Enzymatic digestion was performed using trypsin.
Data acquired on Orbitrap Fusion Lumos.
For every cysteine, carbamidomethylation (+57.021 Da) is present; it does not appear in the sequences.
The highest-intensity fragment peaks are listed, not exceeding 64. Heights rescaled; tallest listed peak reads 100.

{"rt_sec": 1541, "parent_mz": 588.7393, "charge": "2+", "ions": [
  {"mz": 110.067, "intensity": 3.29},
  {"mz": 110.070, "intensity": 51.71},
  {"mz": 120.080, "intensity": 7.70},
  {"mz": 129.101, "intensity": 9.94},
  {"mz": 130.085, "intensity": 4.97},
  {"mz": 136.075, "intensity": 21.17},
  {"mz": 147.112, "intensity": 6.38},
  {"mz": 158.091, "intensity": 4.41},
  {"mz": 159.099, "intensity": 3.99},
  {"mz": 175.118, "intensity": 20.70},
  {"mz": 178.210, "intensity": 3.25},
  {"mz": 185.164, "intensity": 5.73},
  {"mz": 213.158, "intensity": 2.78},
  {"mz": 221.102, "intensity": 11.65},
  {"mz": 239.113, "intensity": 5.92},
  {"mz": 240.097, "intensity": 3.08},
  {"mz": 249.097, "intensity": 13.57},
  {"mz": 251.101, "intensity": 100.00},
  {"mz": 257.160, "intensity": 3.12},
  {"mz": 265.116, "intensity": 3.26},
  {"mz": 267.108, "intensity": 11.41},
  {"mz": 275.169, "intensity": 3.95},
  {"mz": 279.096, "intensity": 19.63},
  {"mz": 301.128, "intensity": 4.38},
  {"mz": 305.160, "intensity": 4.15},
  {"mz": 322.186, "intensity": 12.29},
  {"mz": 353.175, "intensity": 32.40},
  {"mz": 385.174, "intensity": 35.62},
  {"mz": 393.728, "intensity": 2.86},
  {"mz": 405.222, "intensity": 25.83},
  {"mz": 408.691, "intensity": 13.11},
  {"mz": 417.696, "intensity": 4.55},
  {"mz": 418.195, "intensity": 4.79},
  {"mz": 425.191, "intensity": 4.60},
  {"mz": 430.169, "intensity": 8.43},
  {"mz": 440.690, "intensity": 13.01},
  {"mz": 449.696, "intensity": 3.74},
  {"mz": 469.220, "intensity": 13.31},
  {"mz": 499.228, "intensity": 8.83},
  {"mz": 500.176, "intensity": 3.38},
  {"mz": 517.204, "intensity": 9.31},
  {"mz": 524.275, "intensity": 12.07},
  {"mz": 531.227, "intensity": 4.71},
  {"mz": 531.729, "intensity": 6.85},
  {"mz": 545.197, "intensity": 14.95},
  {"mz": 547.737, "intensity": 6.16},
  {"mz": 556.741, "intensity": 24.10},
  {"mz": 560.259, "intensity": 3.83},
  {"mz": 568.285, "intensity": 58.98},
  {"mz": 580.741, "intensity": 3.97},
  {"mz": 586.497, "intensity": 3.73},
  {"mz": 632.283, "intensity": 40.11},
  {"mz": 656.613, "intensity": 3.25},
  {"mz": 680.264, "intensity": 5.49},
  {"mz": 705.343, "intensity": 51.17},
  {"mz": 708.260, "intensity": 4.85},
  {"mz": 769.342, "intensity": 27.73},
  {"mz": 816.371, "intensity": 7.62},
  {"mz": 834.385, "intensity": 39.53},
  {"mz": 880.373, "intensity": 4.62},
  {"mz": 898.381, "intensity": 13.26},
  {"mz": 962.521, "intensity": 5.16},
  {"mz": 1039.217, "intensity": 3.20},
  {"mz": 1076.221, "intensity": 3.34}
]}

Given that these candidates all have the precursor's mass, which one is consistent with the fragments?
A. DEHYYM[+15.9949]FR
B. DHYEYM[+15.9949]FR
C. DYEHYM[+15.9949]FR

The peptide is DYEHYM[+15.9949]FR (C). How many b and y ions match? 7 for A, 7 for B and 12 for C.

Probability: 99%
Ions assigned: 175.118 y1; 322.186 y2; 469.220 y3; 632.283 y4; 769.342 y5; 385.174 y5^2+; 898.381 y6; 449.696 y6^2+; 531.227 y7^2+; 279.096 b2; 545.197 b4; 708.260 b5; 158.091 y1-NH3; 305.160 y2-NH3; 405.222 y3-CH4SO; 568.285 y4-CH4SO; 705.343 y5-CH4SO; 353.175 y5-CH4SO^2+; 834.385 y6-CH4SO; 880.373 y6-H2O; 417.696 y6-CH4SO^2+; 440.690 y6-H2O^2+; 499.228 y7-CH4SO^2+; 251.101 a2; 517.204 a4; 680.264 a5; 556.741 precursor-CH4SO^2+; 239.113 int. EH-CO; 249.097 int. EH-H2O; 267.108 int. EH; 301.128 int. HY; 430.169 int. YEH; 110.070 imm. H; 120.080 imm. F; 136.075 imm. Y; 418.195 y6-CH4SO^2+ iso1